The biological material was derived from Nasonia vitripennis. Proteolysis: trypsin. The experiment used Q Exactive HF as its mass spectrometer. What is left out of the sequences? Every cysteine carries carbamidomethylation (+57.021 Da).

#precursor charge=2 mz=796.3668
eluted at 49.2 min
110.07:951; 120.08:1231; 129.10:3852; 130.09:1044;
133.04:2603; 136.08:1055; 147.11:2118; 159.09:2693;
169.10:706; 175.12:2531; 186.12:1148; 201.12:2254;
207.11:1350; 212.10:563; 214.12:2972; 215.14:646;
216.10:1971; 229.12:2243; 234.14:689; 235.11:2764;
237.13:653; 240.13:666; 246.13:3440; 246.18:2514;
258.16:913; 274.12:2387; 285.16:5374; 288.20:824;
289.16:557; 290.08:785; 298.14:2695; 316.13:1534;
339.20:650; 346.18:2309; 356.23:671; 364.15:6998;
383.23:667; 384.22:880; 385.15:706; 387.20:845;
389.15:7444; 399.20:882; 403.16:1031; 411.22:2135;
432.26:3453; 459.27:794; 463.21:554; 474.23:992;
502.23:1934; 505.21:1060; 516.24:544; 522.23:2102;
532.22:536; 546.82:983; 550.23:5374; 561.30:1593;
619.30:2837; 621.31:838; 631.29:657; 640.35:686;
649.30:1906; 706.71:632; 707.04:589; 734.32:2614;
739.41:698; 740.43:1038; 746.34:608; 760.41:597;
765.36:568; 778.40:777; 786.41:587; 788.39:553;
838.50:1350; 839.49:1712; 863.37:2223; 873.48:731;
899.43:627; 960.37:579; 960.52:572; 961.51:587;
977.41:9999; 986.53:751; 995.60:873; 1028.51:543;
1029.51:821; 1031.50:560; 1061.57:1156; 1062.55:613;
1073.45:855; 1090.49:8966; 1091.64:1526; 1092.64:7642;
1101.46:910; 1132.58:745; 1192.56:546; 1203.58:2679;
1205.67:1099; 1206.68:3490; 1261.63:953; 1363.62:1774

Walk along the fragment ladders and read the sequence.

Given a precursor m/z of 796.3668 and a charge of 2+, the neutral mass equals 1590.719 Da.

y series, read from the C-terminus, starting from water plus a proton (19.018):
y1 175.12: +156.10 = R
y2 289.16: +114.04 = N
y3 346.18: +57.02 = G
y4 459.27: +113.09 = L/I
y5 619.30: +160.03 = C(+57.02)
y6 734.32: +115.02 = D
y7 863.37: +129.05 = E
y8 977.41: +114.04 = N
y9 1090.49: +113.08 = L/I
y10 1203.58: +113.09 = L/I
y11 1363.62: +160.04 = C(+57.02)
From the last y ion to the whole peptide (MH+): 228.11 = possibly D + L/I, or E + V, or M + P (order not shown)

b ions: N-terminus first, starting mass one proton (1.007):
b2 229.12: +228.11 = possibly D + L/I, or E + V, or M + P (order not shown)
b3 389.15: +160.03 = C(+57.02)
b4 502.23: +113.08 = L/I

Together the steps give [228.11 Da]CLLNEDCLGNR, with each open stretch written as its mass. Read L as L or I.

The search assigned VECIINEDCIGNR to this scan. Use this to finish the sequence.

VE weighs 228.111, for the gap of 228.11.
Whole peptide: calculated 1590.713 Da, measured 1590.719.

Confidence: firm, 99%
Ions assigned:
133.04 → immonium C(cam)
175.12 → y1
201.12 → a2
229.12 → b2
285.16 → int(IGN)
289.16 → y2
346.18 → y3
385.15 → int(ECI-H2O)
387.20 → int(CII)
389.15 → b3
403.16 → int(ECI)
459.27 → y4
474.23 → a4
502.23 → b4
516.24 → int(ECII)
619.30 → y5
734.32 → y6
863.37 → y7
977.41 → y8
1090.49 → y9
1203.58 → y10
1363.62 → y11